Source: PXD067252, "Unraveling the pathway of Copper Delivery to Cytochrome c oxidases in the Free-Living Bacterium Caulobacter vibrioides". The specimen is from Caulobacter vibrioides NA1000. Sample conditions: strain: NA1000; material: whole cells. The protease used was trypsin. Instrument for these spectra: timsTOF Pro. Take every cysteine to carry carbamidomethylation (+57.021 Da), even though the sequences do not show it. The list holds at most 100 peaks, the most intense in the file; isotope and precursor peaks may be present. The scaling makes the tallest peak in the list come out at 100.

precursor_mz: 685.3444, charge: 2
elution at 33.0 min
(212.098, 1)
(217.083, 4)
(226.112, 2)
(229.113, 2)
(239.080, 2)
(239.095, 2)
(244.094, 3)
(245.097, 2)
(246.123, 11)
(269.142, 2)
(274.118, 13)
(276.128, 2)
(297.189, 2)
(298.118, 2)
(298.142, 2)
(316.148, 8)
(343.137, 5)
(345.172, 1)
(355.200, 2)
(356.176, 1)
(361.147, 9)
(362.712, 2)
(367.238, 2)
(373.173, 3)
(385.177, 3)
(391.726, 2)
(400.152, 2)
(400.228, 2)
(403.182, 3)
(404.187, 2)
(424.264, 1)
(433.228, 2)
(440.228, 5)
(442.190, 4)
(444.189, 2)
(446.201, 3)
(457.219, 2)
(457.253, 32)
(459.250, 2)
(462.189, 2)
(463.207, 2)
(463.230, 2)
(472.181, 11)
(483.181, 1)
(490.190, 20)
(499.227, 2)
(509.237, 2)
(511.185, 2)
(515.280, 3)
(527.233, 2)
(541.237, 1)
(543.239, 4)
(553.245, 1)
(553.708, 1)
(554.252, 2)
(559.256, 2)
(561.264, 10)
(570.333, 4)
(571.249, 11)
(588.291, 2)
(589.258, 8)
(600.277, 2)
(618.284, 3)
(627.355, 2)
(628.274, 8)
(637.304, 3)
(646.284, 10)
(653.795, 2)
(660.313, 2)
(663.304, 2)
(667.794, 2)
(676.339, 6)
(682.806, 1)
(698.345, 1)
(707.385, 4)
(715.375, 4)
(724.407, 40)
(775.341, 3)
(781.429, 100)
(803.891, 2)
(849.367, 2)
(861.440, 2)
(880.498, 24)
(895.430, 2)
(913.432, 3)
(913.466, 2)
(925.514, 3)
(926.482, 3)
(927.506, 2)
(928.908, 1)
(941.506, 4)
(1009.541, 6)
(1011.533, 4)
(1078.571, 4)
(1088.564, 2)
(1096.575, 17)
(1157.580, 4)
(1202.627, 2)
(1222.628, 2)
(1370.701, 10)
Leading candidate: SWSEVGPGLPNAR
Assignment confidence: 99%
Elemental formula: C60H92N18O19; Precursor mass error: -3.2 ppm; Intensity explained: 71%; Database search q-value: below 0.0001; Protein: Phosphate-binding protein (CCNA_01583, A0A0H3C9T4); Order not fixed by the main ion series: S1-W2, P10-R13
Interpreted peaks:
y4+ 457.253
y5+ 570.333
y6+ 627.355
y7+ 724.407
y7++ 362.712
y8+ 781.429
y9+ 880.498
y10+ 1009.541
y11+ 1096.575
b2+ 274.118
b3+ 361.147
b4+ 490.190
b5+ 589.258
b6+ 646.284
b9+ 913.432
y4-NH3+ 440.228
y7-NH3+ 707.385
y11-H2O+ 1078.571
b3-H2O+ 343.137
b4-H2O+ 472.181
b5-H2O+ 571.249
b6-H2O+ 628.274
b9-H2O+ 895.430
a2+ 246.123
a5+ 561.264
a6+ 618.284
p-H2O++ 676.339
SE internal 217.083
SEV internal 316.148
SEVG internal 373.173